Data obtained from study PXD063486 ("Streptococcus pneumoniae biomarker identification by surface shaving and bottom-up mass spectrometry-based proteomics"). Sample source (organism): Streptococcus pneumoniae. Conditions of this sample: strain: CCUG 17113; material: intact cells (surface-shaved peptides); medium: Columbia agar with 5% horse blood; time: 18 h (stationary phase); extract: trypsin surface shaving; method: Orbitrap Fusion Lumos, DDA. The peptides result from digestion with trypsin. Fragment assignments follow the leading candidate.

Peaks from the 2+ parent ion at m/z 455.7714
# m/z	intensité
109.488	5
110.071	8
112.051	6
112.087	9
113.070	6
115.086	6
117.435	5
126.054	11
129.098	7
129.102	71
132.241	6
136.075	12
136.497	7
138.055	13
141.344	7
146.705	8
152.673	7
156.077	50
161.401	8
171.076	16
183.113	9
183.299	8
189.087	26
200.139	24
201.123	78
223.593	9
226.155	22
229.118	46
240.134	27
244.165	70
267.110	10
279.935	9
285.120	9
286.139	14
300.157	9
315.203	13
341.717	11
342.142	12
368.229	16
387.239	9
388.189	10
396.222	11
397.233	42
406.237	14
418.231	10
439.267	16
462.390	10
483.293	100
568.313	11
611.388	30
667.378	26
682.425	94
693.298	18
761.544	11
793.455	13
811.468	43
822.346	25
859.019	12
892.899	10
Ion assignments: 244.165 [y2 +PK], 315.203 [y3 +A], 483.293 [y5 +PA], 611.388 [y6 +K], 682.425 [y7 +A], 341.717 [y7++], 811.468 [y8 +E], 406.237 [y8++], 229.118 [b2 +VE], 300.157 [b3 +A], 667.378 [b7], 129.102 [y1-H2O], 226.155 [y2-H2O], 368.229 [y4-H2O], 793.455 [y8-H2O], 397.233 [y8-H2O++], 201.123 [a2], 200.139 [internal AK], 240.134 [internal PAA]
Proposed sequence: VEAKPAAPK (99%)
Mods: none; Formula: C41H71N11O12; Monoisotopic mass: 909.5284 Da; Mass error: -0.1 ppm; Intensity explained: 62%; Backbone bonds with an ion: 6 of 8; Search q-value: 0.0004; Protein: Translation initiation factor IF-2 (infB, Q97S57); Position in protein: 58-66; Taxon: Streptococcus pneumoniae